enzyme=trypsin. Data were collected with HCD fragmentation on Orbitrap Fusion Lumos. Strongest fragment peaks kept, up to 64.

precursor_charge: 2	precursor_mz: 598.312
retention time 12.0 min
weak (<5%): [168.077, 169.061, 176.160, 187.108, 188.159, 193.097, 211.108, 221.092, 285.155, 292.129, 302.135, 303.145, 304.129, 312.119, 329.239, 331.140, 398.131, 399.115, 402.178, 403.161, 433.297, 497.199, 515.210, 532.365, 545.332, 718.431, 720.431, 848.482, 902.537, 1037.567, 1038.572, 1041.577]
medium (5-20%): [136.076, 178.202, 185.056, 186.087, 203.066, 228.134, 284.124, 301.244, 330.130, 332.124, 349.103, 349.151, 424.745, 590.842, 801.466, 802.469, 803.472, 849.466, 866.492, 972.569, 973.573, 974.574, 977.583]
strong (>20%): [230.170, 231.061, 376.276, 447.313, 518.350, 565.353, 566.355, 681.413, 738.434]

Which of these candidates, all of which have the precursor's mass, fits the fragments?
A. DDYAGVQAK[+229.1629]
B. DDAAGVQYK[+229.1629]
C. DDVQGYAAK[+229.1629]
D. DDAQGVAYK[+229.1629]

C, sequence DDVQGYAAK[+229.1629]. For the b and y ions, the match counts are 3 for A, 2 for B, 9 for C and 2 for D.

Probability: 99%
Fragment annotation:
- 136.08: imm(Y)
- 186.09: internal QG
- 193.10: internal GY-CO
- 203.07: a2
- 221.09: internal GY
- 228.13: internal VQ
- 230.17: cleaved tag
- 231.06: b2
- 285.16: internal VQG
- 292.13: internal GYA
- 302.14: a3
- 312.12: b3-H2O
- 330.13: b3
- 349.15: internal QGY
- 376.28: y1
- 447.31: y2
- 497.20: b5-H2O
- 515.21: b5
- 518.35: y3
- 681.41: y4
- 738.43: y5
- 849.47: y6-NH3
- 866.49: y6